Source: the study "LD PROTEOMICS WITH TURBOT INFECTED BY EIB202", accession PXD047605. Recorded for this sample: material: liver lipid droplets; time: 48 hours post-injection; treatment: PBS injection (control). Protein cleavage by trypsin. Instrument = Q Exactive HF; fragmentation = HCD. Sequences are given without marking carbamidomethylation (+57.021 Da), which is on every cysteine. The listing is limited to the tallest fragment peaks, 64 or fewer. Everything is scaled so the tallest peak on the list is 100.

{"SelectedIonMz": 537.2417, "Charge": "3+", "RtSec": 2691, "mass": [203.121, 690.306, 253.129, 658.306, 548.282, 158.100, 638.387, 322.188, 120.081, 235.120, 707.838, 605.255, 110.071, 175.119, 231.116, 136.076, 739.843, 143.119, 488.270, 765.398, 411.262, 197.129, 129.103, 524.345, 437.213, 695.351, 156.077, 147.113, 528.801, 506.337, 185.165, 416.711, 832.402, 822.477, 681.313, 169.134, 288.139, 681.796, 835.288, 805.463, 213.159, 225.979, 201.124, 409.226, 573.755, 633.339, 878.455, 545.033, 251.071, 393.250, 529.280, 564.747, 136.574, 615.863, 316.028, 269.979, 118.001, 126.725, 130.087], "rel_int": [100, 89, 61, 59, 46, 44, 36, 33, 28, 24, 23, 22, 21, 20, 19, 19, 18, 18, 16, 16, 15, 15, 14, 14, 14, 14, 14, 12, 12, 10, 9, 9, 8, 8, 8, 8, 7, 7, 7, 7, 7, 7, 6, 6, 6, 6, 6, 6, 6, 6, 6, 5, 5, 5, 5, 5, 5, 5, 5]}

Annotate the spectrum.
110.071 = imm H | 120.081 = imm F | 175.119 = y1 | 203.121 = a2 | 231.116 = b2 | 288.139 = b3 | 322.188 = y2 | 416.711 = y6^2+ | 548.282 = y4 | 605.255 = y9^2+ | 658.306 = y11-CH4SO^2+ | 681.796 = y11-NH3^2+ | 690.306 = y11^2+ | 695.351 = y5 | 707.838 = y12-CH4SO^2+ | 739.843 = y12^2+ | 832.402 = y6

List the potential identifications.
MVGIDM[Oxidation]DHFPEFR
Conf.: near certain, 99%
Competing matches: nothing close

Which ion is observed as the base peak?
Ion a2 is the peak at m/z 203.121: the first 2 residues (MV), charge 1+, minus CO.